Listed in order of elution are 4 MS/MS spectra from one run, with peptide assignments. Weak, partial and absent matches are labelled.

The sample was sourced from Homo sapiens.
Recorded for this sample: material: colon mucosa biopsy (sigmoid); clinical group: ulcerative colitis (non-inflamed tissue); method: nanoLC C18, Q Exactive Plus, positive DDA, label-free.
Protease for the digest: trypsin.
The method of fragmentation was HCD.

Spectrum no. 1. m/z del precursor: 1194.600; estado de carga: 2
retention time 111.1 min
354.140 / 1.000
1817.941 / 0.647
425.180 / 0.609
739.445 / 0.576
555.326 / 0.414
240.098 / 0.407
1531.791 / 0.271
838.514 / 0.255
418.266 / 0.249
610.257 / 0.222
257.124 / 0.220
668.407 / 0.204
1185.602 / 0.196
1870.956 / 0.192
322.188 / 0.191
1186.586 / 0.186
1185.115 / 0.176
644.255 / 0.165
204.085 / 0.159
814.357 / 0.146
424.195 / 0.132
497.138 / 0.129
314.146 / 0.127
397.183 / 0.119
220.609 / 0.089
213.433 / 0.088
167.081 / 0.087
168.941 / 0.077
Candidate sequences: {"QQNAQGGFSSTQDTVVALHALSK via the M+1 peak": "70%", "QQNAQ[Deamidated]GGFSSTQDTVVALHALSK": "10%", "Q[Deamidated]QNAQGGFSSTQDTVVALHALSK": "5%"}
Ion assignments (top candidate):
240.098 → b2-NH3
257.124 → b2
314.146 → int QNA
322.188 → int ALH
354.140 → b3-NH3
418.266 → y4
424.195 → b4-H2O
425.180 → b4-NH3
555.326 → y5
610.257 → b6-NH3
668.407 → y6
739.445 → y7
838.514 → y8
1817.941 → y18

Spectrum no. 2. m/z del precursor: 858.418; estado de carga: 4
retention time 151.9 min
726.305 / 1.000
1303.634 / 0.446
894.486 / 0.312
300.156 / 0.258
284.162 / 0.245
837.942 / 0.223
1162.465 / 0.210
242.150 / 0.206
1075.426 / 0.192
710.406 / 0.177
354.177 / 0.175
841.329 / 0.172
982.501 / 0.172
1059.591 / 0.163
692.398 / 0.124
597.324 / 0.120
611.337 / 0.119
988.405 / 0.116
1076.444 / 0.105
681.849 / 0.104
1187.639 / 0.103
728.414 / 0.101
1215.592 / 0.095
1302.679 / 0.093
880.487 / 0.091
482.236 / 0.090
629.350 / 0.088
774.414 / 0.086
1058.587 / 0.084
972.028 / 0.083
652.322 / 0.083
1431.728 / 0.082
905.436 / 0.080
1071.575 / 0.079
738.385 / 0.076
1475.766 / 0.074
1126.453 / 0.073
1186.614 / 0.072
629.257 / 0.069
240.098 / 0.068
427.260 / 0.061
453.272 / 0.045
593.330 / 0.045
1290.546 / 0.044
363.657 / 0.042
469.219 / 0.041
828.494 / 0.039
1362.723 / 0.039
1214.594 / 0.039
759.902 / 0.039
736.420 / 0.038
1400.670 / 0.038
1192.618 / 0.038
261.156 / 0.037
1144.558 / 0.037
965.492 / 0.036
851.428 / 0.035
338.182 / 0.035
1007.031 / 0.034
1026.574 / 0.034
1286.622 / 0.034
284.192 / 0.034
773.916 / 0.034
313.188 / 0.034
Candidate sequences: {"AGLAPSGHEGIRPFGVQLPGAQQSSFDPC[Carbamidomethyl]MYR": "90%"}
Modified residues: carbamidomethylation on C29
Ion assignments:
242.150 → b3
300.156 → int EGI
313.188 → b4
338.182 → y2
354.177 → int PGAQ
363.657 → y5^2+
469.219 → y3
482.236 → int PGAQQ
629.257 → y4
726.305 → y5
773.916 → b16^2+
837.942 → b17^2+
841.329 → y6
894.486 → b18^2+
988.405 → y7
1007.031 → b21^2+
1075.426 → y8
1162.465 → y9
1290.546 → y10

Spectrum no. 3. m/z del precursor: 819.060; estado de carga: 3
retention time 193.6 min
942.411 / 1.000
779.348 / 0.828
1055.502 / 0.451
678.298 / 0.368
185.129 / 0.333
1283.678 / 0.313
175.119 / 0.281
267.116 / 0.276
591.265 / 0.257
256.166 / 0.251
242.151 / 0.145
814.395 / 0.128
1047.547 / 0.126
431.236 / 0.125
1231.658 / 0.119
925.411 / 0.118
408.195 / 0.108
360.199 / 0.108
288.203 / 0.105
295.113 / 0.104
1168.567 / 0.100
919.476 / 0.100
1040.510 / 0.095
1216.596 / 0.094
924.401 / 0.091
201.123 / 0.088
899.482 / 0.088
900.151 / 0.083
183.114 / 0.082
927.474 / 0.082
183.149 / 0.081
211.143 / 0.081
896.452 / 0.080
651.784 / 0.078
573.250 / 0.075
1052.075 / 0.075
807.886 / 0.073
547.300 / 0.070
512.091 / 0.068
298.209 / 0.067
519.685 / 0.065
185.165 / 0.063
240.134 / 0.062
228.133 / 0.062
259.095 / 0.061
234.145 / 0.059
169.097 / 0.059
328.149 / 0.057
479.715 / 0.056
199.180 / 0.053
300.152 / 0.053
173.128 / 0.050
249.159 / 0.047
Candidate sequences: {"LNEESGALLQ[Deamidated]C[Carbamidomethyl]ALLYTSC[Carbamidomethyl]AGQR": "80%", "LNEESGALLQC[Carbamidomethyl]ALLYTSC[Carbamidomethyl]AGQR via the M+1 peak": "20%"}
Ion assignments (top candidate):
175.119 → y1
185.129 → int AL
228.133 → b2
242.151 → int GAL
259.095 → int EE
360.199 → y3
431.236 → y4
573.250 → b5
591.265 → y5
678.298 → y6
779.348 → y7
814.395 → b8
899.482 → a9
924.401 → y8-H2O
927.474 → b9
942.411 → y8
1055.502 → y9
1168.567 → y10

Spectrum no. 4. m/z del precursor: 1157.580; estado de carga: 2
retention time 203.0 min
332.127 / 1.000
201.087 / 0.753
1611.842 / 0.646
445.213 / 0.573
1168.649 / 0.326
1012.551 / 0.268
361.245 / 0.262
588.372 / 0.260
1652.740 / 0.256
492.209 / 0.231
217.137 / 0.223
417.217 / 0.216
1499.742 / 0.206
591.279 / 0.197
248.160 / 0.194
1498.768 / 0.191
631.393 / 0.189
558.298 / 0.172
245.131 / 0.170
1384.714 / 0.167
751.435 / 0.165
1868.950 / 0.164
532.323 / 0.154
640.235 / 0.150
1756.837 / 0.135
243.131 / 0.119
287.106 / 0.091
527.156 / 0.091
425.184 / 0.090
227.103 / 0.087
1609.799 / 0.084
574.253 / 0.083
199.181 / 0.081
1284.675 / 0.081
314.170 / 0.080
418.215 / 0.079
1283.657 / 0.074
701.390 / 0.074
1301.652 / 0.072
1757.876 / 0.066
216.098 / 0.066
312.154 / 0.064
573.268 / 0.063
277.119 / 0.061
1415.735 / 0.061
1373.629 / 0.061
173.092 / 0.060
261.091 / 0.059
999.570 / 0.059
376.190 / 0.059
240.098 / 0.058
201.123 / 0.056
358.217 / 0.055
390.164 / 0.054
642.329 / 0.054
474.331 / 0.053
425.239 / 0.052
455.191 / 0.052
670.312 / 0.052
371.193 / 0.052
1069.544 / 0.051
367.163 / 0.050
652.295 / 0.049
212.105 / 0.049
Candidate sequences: {"AEMIIEQNTDGVNFYNILTK via the M+1 peak": "85%"}
Modified residues: none
Ion assignments:
173.092 → a2
201.087 → b2
216.098 → int NT
217.137 → int MI-CO
245.131 → int MI
248.160 → y2
261.091 → int EM
332.127 → b3
358.217 → int MII
361.245 → y3
371.193 → int IEQ
417.217 → a4
425.184 → int NFY
445.213 → b4
474.331 → y4
558.298 → b5
588.372 → y5
642.329 → y11^2+
751.435 → y6
1012.551 → y8
1168.649 → y10
1283.657 → y11
1384.714 → y12
1498.768 → y13
1609.799 → y14-NH3
1868.950 → y16